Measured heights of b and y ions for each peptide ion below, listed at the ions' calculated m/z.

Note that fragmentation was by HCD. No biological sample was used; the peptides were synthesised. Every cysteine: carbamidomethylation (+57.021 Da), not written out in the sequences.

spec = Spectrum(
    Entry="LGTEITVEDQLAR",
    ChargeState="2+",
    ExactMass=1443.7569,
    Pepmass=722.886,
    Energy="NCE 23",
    ions=[(171.1128, 5, "b2"), (175.1190, 11, "y1"), (246.1561, 15, "y2"), (272.1605, 15, "b3"), (359.2401, 8, "y3"), (401.2031, 64, "b4"), (466.2458, 3, "y8++"), (487.2987, 16, "y4"), (514.2871, 38, "b5"), (522.7878, 4, "y9++"), (602.3256, 23, "y5"), (615.3348, 12, "b6"), (637.8329, 9, "y11++"), (666.3437, 4, "y12++"), (731.3682, 61, "y6"), (830.4366, 37, "y7"), (843.4458, 2, "b8"), (931.4843, 100, "y8"), (958.4728, 2, "b9"), (1044.5684, 30, "y9"), (1086.5314, 1, "b10"), (1173.6110, 8, "y10"), (1199.6154, 1, "b11"), (1270.6525, 1, "b12"), (1274.6587, 1, "y11"), (1331.6802, 3, "y12")]
)

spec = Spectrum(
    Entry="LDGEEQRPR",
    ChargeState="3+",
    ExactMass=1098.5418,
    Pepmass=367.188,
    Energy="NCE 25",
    ions=[(229.1183, 4, "b2"), (272.1717, 3, "y2"), (278.6693, 7, "y4++"), (343.1906, 4, "y5++"), (407.7119, 1, "y6++"), (436.2227, 66, "y7++"), (493.7361, 100, "y8++")]
)

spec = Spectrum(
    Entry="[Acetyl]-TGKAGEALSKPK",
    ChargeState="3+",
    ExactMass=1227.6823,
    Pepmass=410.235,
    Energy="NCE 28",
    ions=[(147.1128, 6, "y1"), (201.0870, 1, "b2"), (230.1499, 8, "y4++"), (244.1656, 91, "y2"), (286.6920, 18, "y5++"), (293.6452, 2, "b6++"), (322.2105, 10, "y6++"), (329.1819, 2, "b3"), (372.2605, 12, "y3"), (400.2191, 7, "b4"), (450.7611, 8, "y9++"), (457.2405, 11, "b5"), (459.2926, 100, "y4"), (514.8086, 3, "y10++"), (541.7957, 1, "b11++"), (543.3193, 56, "y11++"), (572.3766, 32, "y5"), (586.2831, 23, "b6"), (643.4138, 14, "y6"), (657.3203, 17, "b7"), (772.4564, 1, "y7"), (829.4778, 5, "y8"), (900.5149, 8, "y9")]
)

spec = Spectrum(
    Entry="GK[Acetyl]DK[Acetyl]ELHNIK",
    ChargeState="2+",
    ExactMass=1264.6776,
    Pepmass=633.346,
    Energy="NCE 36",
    ions=[(147.1128, 91, "y1"), (228.1343, 100, "b2"), (260.1969, 11, "y2"), (343.1612, 26, "b3"), (374.2398, 50, "y3"), (511.2987, 78, "y4"), (519.7825, 12, "y8++"), (604.8353, 10, "y9++"), (624.3828, 35, "y5"), (753.4254, 34, "y6"), (892.4523, 30, "b7"), (923.5309, 24, "y7"), (1006.4952, 24, "b8"), (1038.5579, 77, "y8")]
)